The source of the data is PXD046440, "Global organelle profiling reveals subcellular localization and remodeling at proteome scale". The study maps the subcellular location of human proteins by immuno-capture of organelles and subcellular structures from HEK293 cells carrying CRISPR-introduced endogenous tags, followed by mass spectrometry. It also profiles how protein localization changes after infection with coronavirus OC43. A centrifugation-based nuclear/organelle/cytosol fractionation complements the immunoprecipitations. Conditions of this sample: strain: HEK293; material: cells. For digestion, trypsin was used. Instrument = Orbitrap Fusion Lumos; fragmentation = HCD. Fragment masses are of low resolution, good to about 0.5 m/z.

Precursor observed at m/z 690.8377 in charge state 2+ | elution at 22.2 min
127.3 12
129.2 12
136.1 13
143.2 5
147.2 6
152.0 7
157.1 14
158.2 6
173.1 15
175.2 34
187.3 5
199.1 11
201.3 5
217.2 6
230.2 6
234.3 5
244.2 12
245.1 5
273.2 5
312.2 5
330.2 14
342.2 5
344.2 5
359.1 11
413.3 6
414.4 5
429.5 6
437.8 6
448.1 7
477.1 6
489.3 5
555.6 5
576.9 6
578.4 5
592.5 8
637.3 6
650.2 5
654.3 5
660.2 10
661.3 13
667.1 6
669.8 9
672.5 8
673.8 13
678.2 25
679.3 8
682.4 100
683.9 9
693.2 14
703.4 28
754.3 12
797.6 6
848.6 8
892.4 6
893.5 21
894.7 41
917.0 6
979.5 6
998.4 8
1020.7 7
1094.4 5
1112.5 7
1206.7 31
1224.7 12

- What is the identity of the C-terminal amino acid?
  R, that is, arginine.

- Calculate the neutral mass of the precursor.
  Result 1379.661 Da; calc: (m/z − 1.00728) × 2.

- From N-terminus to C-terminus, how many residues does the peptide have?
  Its length is 11 residues.

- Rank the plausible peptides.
  RFVC[+57.0215]DLTQADR [0.99]

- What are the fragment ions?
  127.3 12 n/a
129.2 12 a1+
136.1 13 n/a
143.2 5 n/a
147.2 6 n/a
152.0 7 n/a
157.1 14 y1-H2O+
158.2 6 n/a
173.1 15 n/a
175.2 34 y1+
187.3 5 n/a
199.1 11 n/a
201.3 5 n/a
217.2 6 n/a
230.2 6 n/a
234.3 5 n/a
244.2 12 n/a
245.1 5 n/a
273.2 5 y2-NH3+
312.2 5 n/a
330.2 14 n/a
342.2 5 n/a
344.2 5 y3-NH3+
359.1 11 n/a
413.3 6 n/a
414.4 5 n/a
429.5 6 n/a
437.8 6 n/a
448.1 7 n/a
477.1 6 n/a
489.3 5 y4+
555.6 5 n/a
576.9 6 n/a
578.4 5 n/a
592.5 8 n/a
637.3 6 n/a
650.2 5 n/a
654.3 5 n/a
660.2 10 b5-H2O+
661.3 13 b5-NH3+
667.1 6 n/a
669.8 9 n/a
672.5 8 n/a
673.8 13 n/a
678.2 25 b5+
679.3 8 b5+ isotope
682.4 100 n/a
683.9 9 n/a
693.2 14 n/a
703.4 28 y6+
754.3 12 n/a
797.6 6 n/a
848.6 8 n/a
892.4 6 b7+
893.5 21 n/a
894.7 41 n/a
917.0 6 n/a
979.5 6 n/a
998.4 8 n/a
1020.7 7 b8+
1094.4 5 n/a
1112.5 7 n/a
1206.7 31 b10+
1224.7 12 y10+

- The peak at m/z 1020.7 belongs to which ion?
  m/z 1020.7 is labelled b8+, which refers to the first 8 residues (RFVCDLTQ), charge 1+.

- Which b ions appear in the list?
  b5, b7, b8 and b10.